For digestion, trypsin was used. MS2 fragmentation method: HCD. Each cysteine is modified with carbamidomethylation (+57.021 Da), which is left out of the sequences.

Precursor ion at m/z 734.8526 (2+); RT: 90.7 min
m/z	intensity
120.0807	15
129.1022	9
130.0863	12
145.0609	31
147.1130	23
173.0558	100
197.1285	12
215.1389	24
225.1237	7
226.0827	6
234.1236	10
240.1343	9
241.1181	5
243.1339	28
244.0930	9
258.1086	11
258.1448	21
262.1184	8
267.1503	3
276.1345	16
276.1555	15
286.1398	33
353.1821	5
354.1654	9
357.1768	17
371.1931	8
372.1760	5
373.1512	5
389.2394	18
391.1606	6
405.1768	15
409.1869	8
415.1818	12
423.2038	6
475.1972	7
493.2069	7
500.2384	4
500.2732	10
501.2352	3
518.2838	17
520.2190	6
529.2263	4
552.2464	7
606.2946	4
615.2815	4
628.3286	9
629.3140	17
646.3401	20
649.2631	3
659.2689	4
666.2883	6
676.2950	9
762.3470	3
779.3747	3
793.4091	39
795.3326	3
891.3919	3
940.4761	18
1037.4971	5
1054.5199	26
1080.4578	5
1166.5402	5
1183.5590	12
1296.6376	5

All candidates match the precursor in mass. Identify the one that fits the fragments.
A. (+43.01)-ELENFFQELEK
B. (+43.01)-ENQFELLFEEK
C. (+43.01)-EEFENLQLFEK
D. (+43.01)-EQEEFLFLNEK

A, peptide (+43.01)-ELENFFQELEK. How many b and y ions match? 16 for A, 4 for B, 4 for C and 4 for D.

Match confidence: 99%
Ions assigned: 147.1130 y1+; 276.1555 y2+; 389.2394 y3+; 518.2838 y4+; 646.3401 y5+; 793.4091 y6+; 940.4761 y7+; 1054.5199 y8+; 1183.5590 y9+; 1296.6376 y10+; 173.0558 b1+; 286.1398 b2+; 415.1818 b3+; 529.2263 b4+; 676.2950 b5+; 1080.4578 b8+; 129.1022 y1-H2O+; 130.0863 y1-NH3+; 500.2732 y4-H2O+; 628.3286 y5-H2O+; 629.3140 y5-NH3+; 1037.4971 y8-NH3+; 1166.5402 y9-NH3+; 659.2689 b5-NH3+; 145.0609 a1+; 258.1448 a2+; 215.1389 internal LE-CO; 225.1237 internal LE-H2O; 226.0827 internal EN-H2O; 234.1236 internal NF-CO; 243.1339 internal LE; 244.0930 internal EN; 258.1086 internal QE; 262.1184 internal NF; 276.1345 internal FQ; 353.1821 internal QEL-H2O; 354.1654 internal ELE-H2O; 357.1768 internal LEN; 371.1931 internal QEL; 372.1760 internal ELE; 373.1512 internal ENF-H2O; 391.1606 internal ENF; 405.1768 internal FQE; 409.1869 internal NFF; 423.2038 internal FFQ; 500.2384 internal QELE; 552.2464 internal FFQE; 120.0807 immonium F